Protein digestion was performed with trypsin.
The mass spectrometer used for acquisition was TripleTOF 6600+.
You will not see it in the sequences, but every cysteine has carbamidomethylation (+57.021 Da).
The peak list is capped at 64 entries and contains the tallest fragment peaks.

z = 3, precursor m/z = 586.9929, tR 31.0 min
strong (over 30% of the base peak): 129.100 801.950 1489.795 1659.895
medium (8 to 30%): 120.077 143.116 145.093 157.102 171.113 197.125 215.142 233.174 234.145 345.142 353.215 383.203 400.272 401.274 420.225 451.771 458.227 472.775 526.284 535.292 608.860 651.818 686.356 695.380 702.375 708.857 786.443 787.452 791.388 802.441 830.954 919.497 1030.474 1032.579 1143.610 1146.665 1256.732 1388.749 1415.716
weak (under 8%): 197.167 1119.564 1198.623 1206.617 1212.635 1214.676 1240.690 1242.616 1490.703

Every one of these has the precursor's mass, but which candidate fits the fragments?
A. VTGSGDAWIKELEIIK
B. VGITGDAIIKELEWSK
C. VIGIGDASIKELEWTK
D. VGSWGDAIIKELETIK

Answer: B
The number of matched b and y ions is 1 for A, 10 for B, 2 for C and 2 for D.

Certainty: 0.99
Explained peaks: 1659.895 = y15; 1489.795 = y13; 129.100 = a2; 801.950 = y14^2+; 1032.579 = y8; 420.225 = y3; 345.142 = int TGDA; 919.497 = y7; 353.215 = b4-18; 608.860 = y10^2+; 686.356 = y12-17^2+; 1388.749 = y12; 791.388 = y6; 171.113 = int GI; 215.142 = int IT; 234.145 = y2